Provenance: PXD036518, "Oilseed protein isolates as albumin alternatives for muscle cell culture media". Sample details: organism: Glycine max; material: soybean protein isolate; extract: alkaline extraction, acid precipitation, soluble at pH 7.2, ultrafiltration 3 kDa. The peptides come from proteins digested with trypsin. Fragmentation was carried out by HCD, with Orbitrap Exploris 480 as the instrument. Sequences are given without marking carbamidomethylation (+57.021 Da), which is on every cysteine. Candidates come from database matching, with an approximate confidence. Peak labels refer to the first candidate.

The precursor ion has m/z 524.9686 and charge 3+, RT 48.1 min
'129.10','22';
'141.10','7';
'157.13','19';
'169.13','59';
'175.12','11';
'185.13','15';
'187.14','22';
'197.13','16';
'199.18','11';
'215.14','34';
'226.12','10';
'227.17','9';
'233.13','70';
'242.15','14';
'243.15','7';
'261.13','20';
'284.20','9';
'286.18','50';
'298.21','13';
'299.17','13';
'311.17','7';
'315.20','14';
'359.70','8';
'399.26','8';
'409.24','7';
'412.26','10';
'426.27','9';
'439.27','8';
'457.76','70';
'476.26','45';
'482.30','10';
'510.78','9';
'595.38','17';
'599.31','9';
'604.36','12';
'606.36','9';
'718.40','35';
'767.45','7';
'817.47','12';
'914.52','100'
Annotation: 476.26 -> y(4), 604.36 -> y(5) +K, 718.40 -> y(6) +N, 359.70 -> y(6)^2, 817.47 -> y(7) +V, 409.24 -> y(7)^2, 914.52 -> y(8) +P, 457.76 -> y(8)^2, 606.36 -> y(11)^2 +LAI, 261.13 -> b(2) +M[Oxidation]I, 197.13 -> b(2)-64, 482.30 -> b(5)-64, 595.38 -> b(6)-64, 233.13 -> a(2), 157.13 -> int LA-28, 185.13 -> int LA, 187.14 -> int IT-28, 215.14 -> int IT, 243.15 -> int NK, 286.18 -> int TLA, 298.21 -> int LAI, 311.17 -> int PVN, 399.26 -> int ITLA, 439.27 -> int PVNK
Candidate peptides:
#1 M[Oxidation]ITLAIPVNKPGRF [99%]
Modified residues: oxidation on M1
Elemental formula: C72H121N19O18S
Error: -1.1 ppm
Termini: one end was not made by the enzyme
Residues whose order the peaks leave open: M1-I2, L4-I6, P11-F14